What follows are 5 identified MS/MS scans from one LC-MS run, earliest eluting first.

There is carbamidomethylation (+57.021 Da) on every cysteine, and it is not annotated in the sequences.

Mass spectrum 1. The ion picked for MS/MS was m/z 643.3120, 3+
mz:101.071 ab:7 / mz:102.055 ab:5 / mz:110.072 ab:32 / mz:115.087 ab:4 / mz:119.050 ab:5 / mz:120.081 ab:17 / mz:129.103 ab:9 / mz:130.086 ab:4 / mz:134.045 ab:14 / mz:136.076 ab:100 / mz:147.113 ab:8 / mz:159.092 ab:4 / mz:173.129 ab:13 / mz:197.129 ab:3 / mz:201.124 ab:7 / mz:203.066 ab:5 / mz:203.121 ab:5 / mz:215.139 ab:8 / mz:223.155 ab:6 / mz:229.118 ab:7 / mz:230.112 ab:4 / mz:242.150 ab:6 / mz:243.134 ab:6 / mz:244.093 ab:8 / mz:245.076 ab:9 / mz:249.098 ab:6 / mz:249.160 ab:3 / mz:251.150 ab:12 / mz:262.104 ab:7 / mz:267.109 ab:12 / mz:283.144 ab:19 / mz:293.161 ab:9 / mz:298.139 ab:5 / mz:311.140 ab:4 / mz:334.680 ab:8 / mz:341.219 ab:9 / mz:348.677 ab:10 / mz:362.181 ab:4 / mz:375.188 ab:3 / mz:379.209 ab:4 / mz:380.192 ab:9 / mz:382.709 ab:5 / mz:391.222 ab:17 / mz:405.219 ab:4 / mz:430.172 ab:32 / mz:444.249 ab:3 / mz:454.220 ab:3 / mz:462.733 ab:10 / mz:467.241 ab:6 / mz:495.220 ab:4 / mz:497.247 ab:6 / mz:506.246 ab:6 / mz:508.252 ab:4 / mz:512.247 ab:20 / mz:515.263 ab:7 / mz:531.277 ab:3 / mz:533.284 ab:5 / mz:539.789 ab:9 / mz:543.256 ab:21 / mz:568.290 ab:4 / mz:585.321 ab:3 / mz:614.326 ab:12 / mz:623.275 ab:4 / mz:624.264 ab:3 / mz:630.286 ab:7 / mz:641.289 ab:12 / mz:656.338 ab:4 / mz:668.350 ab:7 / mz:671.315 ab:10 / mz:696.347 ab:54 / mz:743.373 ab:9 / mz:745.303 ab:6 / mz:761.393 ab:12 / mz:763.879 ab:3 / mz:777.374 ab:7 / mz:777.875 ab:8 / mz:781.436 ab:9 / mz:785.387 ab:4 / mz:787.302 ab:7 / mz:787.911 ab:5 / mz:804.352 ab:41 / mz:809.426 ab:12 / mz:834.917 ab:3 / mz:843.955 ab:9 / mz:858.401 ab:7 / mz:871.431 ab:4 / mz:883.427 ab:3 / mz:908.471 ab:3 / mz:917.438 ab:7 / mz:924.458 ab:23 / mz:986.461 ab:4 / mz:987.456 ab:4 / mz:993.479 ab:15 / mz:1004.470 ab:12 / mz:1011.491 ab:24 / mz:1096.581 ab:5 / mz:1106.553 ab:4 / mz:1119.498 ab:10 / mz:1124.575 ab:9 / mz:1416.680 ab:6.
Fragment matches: 101.071 imm(Q), 102.055 imm(E), 110.072 imm(H), 120.081 imm(F), 134.045 y1, 136.076 imm(Y), 173.129 SL-CO internal, 201.124 SL internal, 203.066 DS internal, 223.155 HI-CO internal, 229.118 ID internal, 230.112 TQ internal, 242.150 QI internal, 244.093 y2-H2O, 245.076 y2-NH3, 249.098 EH-H2O internal, 251.150 HI internal, 262.104 y2, 267.109 EH internal, 283.144 a2, 311.140 b2, 348.677 b5^2, 362.181 EHI-H2O internal, 375.188 y3, 379.209 HIQ internal, 380.192 EHI internal, 405.219 b6^2, 430.172 YEH internal, 454.220 b7-NH3^2, 462.733 b7^2, 467.241 b3, 495.220 y4-NH3, 497.247 b8-H2O^2, 506.246 b8^2, 508.252 EHIQ internal, 512.247 y4, 533.284 FRTQ internal, 543.256 LYEH internal, 568.290 b4, 623.275 y5-H2O, 624.264 y5-NH3, 641.289 y5, 668.350 a5, 696.347 b5, 777.374 b12^2, 777.875 b12^2 iso1, 781.436 a6, 804.352 y6, 809.426 b6, 917.438 y7, 924.458 b7, 986.461 y8-H2O, 987.456 y8-H2O iso1, 993.479 b8-H2O, 1004.470 y8, 1011.491 b8, 1096.581 a9, 1119.498 y9, 1124.575 b9, 1416.680 b11
Sequence: YFRTQIDSLYEHIQD
Posterior probability: 99%
PTMs: none | Bond coverage: 13 of 14 | Organism: Homo sapiens

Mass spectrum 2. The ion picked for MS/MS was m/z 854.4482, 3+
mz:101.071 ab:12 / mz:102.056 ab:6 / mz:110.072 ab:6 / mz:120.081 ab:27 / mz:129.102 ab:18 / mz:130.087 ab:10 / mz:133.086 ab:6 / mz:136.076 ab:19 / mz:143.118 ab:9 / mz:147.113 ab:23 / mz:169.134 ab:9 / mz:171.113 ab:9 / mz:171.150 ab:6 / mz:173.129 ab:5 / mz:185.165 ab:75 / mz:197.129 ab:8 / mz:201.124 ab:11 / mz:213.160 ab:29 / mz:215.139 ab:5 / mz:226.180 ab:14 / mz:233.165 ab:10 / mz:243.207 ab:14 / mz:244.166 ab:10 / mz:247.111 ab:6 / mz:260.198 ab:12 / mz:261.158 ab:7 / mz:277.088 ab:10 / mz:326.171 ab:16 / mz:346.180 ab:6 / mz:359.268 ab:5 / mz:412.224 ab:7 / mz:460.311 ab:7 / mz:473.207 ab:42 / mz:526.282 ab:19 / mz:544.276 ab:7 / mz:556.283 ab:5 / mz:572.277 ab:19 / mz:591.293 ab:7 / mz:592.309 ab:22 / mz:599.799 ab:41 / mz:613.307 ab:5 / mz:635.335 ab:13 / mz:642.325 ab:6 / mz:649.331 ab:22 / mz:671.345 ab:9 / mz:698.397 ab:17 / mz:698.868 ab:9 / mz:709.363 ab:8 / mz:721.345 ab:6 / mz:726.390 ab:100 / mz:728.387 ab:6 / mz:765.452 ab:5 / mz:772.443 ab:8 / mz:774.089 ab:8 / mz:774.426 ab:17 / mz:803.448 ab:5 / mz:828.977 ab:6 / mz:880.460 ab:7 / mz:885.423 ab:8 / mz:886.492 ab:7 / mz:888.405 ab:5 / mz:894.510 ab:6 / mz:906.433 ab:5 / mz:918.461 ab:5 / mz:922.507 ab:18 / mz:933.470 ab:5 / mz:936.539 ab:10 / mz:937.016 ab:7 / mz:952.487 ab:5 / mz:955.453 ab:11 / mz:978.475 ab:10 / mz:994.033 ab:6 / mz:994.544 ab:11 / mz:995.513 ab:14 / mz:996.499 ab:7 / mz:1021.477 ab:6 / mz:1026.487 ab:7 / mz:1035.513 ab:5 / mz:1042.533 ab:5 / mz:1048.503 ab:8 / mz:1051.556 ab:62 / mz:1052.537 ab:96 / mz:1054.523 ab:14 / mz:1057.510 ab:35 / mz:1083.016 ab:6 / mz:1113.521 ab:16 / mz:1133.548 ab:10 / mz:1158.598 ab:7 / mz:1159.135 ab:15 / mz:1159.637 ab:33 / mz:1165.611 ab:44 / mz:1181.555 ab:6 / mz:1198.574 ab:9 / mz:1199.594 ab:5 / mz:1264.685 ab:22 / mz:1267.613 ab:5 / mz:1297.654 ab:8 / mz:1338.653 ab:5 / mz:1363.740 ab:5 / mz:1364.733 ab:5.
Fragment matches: 101.071 a1, 102.056 imm(E), 120.081 imm(F), 129.102 y1-H2O, 130.087 y1-NH3, 143.118 GI-CO internal, 147.113 y1, 169.134 PV-CO internal, 171.113 GI internal, 173.129 TV-CO internal, 185.165 VI-CO internal, 197.129 PV internal, 201.124 TV internal, 213.160 VI internal, 247.111 M[Oxidation]V internal, 260.198 y2, 277.088 EM[Oxidation] internal, 326.171 PVE internal, 346.180 M[Oxidation]VV internal, 359.268 y3, 412.224 b8^2, 460.311 y4, 473.207 PVEM[Oxidation] internal, 526.282 b10^2, 556.283 b5, 572.277 PVEM[Oxidation]V internal, 591.293 b11-NH3^2, 599.799 b11^2, 613.307 b6, 649.331 b12^2, 671.345 PVEM[Oxidation]VV internal, 698.397 a7, 698.868 b13^2, 709.363 b7-NH3, 726.390 b7, 765.452 y7, 918.461 y17^2, 922.507 b9, 933.470 b18-H2O^2, 978.475 y9-NH3, 995.513 y9, 1035.513 y10-NH3, 1051.556 b10, 1052.537 y10, 1165.611 y11, 1181.555 b11-NH3, 1198.574 b11, 1199.594 b23-NH3^2, 1264.685 y12, 1297.654 b12, 1363.740 y13, 1364.733 y13 iso1
Sequence: QARAEGIPVEM[Oxidation]VVIGDDSAFTVLK
Posterior probability: 99%
PTMs: oxidation on M11 | Bond coverage: 16 of 23 | Organism: Homo sapiens

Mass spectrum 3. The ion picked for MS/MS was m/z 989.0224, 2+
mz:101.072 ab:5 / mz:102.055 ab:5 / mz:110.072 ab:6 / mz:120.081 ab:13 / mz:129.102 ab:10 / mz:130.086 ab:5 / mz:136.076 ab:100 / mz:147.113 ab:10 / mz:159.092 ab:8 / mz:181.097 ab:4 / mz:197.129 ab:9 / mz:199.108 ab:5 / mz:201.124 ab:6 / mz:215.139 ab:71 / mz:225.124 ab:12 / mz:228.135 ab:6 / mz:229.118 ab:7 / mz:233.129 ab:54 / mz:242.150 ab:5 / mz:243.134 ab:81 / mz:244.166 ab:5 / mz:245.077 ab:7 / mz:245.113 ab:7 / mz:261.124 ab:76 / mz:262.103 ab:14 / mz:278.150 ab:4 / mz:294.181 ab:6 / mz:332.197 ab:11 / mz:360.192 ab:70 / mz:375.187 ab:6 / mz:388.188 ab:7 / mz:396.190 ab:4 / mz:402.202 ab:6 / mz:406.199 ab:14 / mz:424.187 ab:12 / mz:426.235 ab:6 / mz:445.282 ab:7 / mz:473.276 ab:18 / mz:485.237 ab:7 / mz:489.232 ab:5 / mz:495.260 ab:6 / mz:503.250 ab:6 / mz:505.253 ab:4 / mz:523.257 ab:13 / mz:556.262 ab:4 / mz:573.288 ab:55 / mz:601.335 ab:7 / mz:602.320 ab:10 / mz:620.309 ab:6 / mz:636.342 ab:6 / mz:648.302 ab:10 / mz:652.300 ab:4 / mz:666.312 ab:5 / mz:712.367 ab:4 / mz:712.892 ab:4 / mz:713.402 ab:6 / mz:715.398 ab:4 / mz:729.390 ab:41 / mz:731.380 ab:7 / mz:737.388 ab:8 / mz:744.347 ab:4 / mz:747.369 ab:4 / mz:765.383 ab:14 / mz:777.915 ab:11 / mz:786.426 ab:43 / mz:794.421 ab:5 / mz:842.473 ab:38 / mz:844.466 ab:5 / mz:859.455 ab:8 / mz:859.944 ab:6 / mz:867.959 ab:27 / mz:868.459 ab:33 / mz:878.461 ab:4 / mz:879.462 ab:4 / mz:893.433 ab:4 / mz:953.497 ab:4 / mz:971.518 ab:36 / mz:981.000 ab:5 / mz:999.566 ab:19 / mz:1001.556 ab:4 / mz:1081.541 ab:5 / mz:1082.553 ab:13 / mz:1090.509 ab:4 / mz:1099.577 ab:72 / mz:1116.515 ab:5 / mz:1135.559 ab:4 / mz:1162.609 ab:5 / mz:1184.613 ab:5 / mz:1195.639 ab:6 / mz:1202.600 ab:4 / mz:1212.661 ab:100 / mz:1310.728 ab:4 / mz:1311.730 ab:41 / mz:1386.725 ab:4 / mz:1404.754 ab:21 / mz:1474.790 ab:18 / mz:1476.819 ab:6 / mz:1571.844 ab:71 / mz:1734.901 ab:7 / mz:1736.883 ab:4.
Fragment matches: 101.072 imm(Q), 102.055 a1, 136.076 imm(Y), 181.097 PT-H2O internal, 199.108 PT internal, 215.139 a2, 225.124 b2-H2O, 228.135 LN internal, 233.129 YP-CO internal, 242.150 IQ internal, 243.134 b2, 245.077 y2-NH3, 261.124 YP internal, 262.103 y2, 360.192 PYV internal, 375.187 y3, 388.188 b3-H2O, 406.199 b3, 424.187 YPY internal, 426.235 PTLN internal, 473.276 PYVI internal, 485.237 b4-H2O, 503.250 b4, 523.257 YPYV internal, 556.262 y5-NH3, 573.288 y5, 601.335 PYVIQ internal, 648.302 b5-H2O, 666.312 b5, 712.367 y6-NH3, 729.390 y6, 737.388 a6, 747.369 b6-H2O, 765.383 b6, 777.915 y13-NH3^2, 786.426 y13^2, 842.473 y7, 867.959 y14^2, 868.459 y14^2 iso1, 878.461 b7, 879.462 b7 iso1, 953.497 y8-H2O, 971.518 y8, 1082.553 y9-NH3, 1099.577 y9, 1135.559 b9, 1195.639 y10-NH3, 1212.661 y10, 1311.730 y11, 1404.754 b11, 1474.790 y12, 1571.844 y13, 1734.901 y14
Sequence: EIYPYVIQELRPTLNE
Posterior probability: 99%
PTMs: none | Bond coverage: 12 of 15 | Organism: Homo sapiens

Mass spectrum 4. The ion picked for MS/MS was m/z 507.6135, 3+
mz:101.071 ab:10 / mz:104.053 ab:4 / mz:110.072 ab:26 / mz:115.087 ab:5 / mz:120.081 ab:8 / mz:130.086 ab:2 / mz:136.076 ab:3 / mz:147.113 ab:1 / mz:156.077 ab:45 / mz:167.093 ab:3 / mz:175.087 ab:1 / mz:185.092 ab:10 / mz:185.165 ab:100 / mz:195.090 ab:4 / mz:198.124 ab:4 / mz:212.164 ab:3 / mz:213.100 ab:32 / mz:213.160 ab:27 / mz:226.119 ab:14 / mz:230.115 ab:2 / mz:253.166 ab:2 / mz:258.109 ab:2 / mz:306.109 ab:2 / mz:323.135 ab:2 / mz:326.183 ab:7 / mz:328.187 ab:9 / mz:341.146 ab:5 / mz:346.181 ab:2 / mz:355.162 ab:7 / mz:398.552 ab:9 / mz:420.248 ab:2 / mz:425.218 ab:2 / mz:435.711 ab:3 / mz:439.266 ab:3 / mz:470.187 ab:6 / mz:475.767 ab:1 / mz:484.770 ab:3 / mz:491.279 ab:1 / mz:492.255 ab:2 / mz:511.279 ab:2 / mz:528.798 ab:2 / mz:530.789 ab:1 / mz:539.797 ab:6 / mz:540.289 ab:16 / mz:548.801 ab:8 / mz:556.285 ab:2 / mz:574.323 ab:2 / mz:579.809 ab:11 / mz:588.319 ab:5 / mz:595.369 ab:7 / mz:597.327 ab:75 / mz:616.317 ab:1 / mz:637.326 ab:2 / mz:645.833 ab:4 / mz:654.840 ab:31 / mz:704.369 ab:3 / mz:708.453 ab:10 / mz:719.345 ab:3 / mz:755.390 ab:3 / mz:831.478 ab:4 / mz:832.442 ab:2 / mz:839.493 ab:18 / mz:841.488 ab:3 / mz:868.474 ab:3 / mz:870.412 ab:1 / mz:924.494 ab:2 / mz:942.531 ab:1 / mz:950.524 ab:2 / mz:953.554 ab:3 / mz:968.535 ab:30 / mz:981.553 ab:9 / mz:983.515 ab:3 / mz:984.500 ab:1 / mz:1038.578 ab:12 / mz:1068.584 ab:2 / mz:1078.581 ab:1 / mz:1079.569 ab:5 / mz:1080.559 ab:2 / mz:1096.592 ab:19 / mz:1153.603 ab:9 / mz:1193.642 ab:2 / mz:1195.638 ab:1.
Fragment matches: 101.071 imm(Q), 104.053 imm(M), 110.072 imm(H), 156.077 y1, 185.165 a2, 198.124 PQ-CO internal, 213.100 y2, 213.160 b2, 226.119 PQ internal, 230.115 QE-CO internal, 258.109 QE internal, 326.183 y3, 328.187 b3, 341.146 DPQ internal, 355.162 PQE internal, 398.552 y10^3, 420.248 y7^2, 439.266 y4, 470.187 DPQE internal, 475.767 y8-H2O^2, 484.770 y8^2, 539.797 y9-H2O^2, 540.289 y9-NH3^2, 548.801 y9^2, 588.319 y10-H2O^2, 595.369 y5, 597.327 y10^2, 645.833 y11-H2O^2, 654.840 y11^2, 704.369 y12^2, 708.453 y6, 755.390 PQEMLR internal, 839.493 y7, 950.524 y8-H2O, 968.535 y8, 1078.581 y9-H2O, 1079.569 y9-NH3, 1096.592 y9, 1193.642 y10
Sequence: LVDPQEMLRLLGH
Posterior probability: 99%
PTMs: none | Bond coverage: 12 of 12 | Organism: Homo sapiens

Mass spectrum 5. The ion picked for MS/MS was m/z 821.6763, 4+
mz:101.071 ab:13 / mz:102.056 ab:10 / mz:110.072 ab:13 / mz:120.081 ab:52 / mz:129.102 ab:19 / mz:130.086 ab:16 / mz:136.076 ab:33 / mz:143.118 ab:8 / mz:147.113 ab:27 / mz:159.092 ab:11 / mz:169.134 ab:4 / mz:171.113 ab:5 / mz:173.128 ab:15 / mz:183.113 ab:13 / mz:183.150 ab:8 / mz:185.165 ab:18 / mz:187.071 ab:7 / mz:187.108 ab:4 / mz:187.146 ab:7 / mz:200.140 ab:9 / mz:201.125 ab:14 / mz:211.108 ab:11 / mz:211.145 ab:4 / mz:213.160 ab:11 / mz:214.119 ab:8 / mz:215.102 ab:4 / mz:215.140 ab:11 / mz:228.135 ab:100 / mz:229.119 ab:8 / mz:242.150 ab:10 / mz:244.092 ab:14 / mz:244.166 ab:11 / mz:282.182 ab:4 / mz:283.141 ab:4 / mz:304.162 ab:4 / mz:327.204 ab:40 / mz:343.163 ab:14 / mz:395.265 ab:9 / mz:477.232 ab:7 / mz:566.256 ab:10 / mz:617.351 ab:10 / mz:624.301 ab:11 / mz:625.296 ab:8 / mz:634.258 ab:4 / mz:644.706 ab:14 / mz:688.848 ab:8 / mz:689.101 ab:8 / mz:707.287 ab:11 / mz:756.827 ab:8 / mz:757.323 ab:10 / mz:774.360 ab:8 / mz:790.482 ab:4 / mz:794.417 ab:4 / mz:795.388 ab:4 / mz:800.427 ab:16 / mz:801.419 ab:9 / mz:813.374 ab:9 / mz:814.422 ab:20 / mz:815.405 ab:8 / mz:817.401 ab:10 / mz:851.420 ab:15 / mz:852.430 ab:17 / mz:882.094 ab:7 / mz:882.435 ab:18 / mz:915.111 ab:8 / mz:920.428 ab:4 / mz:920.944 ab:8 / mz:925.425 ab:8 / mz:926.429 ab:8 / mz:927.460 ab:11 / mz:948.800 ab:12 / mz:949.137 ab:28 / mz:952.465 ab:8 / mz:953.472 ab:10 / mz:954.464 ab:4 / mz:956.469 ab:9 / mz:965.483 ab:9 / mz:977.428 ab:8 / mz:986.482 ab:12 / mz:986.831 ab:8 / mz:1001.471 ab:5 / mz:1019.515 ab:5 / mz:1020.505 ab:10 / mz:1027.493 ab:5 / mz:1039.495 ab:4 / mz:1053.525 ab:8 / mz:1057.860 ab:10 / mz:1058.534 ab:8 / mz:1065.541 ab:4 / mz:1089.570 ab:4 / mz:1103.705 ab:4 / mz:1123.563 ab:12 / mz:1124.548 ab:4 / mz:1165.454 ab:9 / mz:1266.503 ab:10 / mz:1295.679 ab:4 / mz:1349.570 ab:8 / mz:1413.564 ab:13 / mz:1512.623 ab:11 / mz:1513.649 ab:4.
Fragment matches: 101.071 imm(Q), 102.056 imm(E), 110.072 imm(H), 120.081 imm(F), 200.140 a2, 211.108 b2-NH3, 228.135 b2, 304.162 y2, 327.204 b3, 566.256 y4, 707.287 y11^2, 756.827 y12^2, 757.323 y6-NH3, 774.360 y6, 882.094 y23^3, 882.435 y23^3 iso1, 915.111 y24^3, 948.800 y25^3, 949.137 y25^3 iso1, 977.428 y16^2, 986.482 y26^3, 1019.515 y27^3, 1165.454 y9, 1266.503 y10, 1349.570 y11-CH4SO, 1413.564 y11, 1512.623 y12
Sequence: LNVITVGPRGPLLVQDVVFTDEM[Oxidation]AHFDRE
Posterior probability: 90%
PTMs: oxidation on M23 | Bond coverage: 13 of 28 | Organism: Homo sapiens

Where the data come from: The biological source of the sample is Homo sapiens. Ion dissociation was performed by HCD.